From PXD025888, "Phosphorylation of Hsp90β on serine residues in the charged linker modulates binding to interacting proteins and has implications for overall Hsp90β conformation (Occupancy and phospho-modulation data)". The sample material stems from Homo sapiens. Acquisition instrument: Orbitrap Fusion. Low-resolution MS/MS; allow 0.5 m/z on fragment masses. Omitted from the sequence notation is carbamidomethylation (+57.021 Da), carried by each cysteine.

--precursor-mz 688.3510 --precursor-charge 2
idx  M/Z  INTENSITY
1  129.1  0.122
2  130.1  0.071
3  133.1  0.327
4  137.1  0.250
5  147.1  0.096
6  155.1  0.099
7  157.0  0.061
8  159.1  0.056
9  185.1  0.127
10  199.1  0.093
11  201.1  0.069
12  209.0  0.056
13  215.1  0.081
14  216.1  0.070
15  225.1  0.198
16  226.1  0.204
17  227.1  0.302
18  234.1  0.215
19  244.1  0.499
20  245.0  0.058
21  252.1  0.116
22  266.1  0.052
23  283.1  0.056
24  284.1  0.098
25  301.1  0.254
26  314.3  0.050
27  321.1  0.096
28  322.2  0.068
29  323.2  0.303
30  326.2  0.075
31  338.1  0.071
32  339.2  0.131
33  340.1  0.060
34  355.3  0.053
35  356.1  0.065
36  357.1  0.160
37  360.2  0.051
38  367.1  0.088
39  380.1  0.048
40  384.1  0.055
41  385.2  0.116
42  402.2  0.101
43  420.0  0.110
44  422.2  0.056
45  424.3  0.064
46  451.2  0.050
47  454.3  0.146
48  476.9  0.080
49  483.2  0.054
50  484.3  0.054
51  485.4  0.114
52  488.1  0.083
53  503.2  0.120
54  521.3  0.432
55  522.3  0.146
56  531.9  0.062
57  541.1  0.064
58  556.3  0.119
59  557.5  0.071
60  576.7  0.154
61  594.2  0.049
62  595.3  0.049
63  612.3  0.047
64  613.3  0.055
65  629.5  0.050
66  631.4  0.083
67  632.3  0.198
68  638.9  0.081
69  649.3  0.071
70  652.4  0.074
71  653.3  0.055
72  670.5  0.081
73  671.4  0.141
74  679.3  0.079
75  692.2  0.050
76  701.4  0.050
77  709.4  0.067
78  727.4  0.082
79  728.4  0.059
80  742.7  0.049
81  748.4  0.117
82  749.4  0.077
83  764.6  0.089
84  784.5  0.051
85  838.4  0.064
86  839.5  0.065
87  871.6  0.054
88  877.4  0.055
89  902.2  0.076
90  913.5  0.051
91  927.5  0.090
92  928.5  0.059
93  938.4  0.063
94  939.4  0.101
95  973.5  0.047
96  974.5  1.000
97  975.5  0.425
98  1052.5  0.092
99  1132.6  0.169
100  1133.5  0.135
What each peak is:
y1 +K(+8)	155.1
y3 +PA	323.2
y4 +T	424.3
y5 +P	521.3
y6 +Q	649.3
y7 +V	748.4
y8 +E	877.4
y9 +P	974.5
y11 +GT	1132.6
b2 +DQ	244.1
b3 +G	301.1
b4 +T	402.2
b7 +PEV	727.4
y1-H2O	137.1
y5-H2O	503.2
y6-NH3	632.3
b2-NH3	227.1
b3-H2O	283.1
b3-NH3	284.1
b4-H2O	384.1
b4-NH3	385.2
b8-NH3	838.4
y2 or b2-H2O	226.1
y5 M+1	522.3
y9 M+1	975.5
y11 M+1	1133.5
Leading candidate: DQGTPEVQPTPAK(+8)
Estimated confidence: confident
Modifications: a heavy SILAC label on K13
Monoisotopic mass: 1374.6871 Da
Precursor error: +0.3 ppm
Share of listed intensity explained: 47%
Observed mass: 1374.687 Da
Stretches of unproven order: D1-Q2, P11-A12